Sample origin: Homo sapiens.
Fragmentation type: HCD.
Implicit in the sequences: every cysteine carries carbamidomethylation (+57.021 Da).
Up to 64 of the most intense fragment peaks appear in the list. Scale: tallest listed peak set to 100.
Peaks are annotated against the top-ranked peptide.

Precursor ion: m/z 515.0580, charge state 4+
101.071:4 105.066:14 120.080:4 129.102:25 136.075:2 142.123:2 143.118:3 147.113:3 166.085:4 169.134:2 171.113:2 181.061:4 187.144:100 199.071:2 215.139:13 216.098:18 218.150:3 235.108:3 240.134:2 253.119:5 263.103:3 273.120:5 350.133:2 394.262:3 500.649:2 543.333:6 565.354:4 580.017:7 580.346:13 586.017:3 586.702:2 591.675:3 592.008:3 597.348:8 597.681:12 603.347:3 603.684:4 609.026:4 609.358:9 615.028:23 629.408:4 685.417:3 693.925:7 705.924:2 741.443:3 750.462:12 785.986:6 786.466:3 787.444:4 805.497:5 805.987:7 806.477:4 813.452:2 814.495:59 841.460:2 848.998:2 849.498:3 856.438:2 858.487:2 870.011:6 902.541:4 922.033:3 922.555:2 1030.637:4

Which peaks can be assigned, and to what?
a2 187.14, y15++ 814.50, y1-H2O 129.10, y17+++ 615.03, internal SQ 216.10, b2 215.14, y13++ 750.46, y15-NH3++ 805.99, y12++ 693.93, y15+++ 543.33, y14++ 785.99, y16-NH3++ 870.01, y15-H2O++ 805.50, internal SQG 273.12, y9 1030.64, y10++ 565.35, immonium Q 101.07, y8 902.54, y11++ 629.41, y7++ 394.26, y16+++ 586.02, y1 147.11, y12-NH3++ 685.42, y2 218.15, y17++ 922.03, y13+++ 500.65

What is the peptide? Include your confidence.
1) TISQGAIEKVKDATRKIAK - 99%

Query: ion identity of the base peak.
m/z 187.144: a2, the first 2 residues (TI), charge 1+, minus CO.

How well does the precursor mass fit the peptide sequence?
The calculated m/z is 515.0574, so the error is +1.2 ppm.

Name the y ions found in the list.
y1, y2, y7, y8, y9, y10, y11, y12, y13, y14, y15, y16 and y17.

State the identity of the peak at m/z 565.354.
m/z 565.354 corresponds to y10++, i.e. the last 10 residues (VKDATRKIAK), charge 2+.